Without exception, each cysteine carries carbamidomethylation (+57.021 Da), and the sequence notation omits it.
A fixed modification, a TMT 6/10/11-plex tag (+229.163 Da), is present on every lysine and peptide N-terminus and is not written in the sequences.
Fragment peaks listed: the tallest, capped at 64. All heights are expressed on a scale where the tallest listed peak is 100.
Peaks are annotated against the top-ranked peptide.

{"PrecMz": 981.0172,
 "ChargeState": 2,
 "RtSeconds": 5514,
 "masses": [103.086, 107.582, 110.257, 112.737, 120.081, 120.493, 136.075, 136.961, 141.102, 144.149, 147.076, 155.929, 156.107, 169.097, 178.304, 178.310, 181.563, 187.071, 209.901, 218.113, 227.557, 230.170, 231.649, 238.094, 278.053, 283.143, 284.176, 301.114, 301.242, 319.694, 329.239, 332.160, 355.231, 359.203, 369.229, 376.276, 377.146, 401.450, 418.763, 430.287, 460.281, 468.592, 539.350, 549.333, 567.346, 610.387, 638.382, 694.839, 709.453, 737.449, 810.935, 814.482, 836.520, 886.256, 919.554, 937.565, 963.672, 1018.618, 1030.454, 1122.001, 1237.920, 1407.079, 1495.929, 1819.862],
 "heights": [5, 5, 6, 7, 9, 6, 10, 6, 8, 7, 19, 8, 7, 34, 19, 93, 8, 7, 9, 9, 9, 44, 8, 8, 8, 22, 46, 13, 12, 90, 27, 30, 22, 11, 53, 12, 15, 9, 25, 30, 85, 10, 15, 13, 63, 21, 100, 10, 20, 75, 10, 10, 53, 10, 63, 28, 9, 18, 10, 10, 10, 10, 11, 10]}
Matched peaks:
- immonium F, 120.081
- immonium Y, 136.075
- y1+, 147.076
- y2+, 218.113
- intact tag, 230.170
- int NDA, 301.114
- a1+, 301.242
- b1+, 329.239
- int PAY, 332.160
- int FND, 377.146
- b2+, 430.287
- a3+, 539.350
- b3-H2O+, 549.333
- b3+, 567.346
- a4+, 610.387
- b4+, 638.382
- a5+, 709.453
- b5+, 737.449
- b6+, 836.520
- b7-H2O+, 919.554
- b7+, 937.565
- b8-H2O+, 1018.618
Peptide call: VTHAVVTVPAYFNDAQ
How sure: very strong
Bond coverage: 9 of 15 | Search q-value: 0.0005 | From protein: Endoplasmic reticulum chaperone BiP (Hspa5, P20029) | Species: Mus musculus | Termini: one end was not made by the enzyme | Order taken from the database: V8-D14

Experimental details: Origin (species): Mus musculus. Conditions of this sample: material: jejunal tissue. The digestion used trypsin. MS2 spectra: HCD, acquired on Orbitrap Fusion Lumos.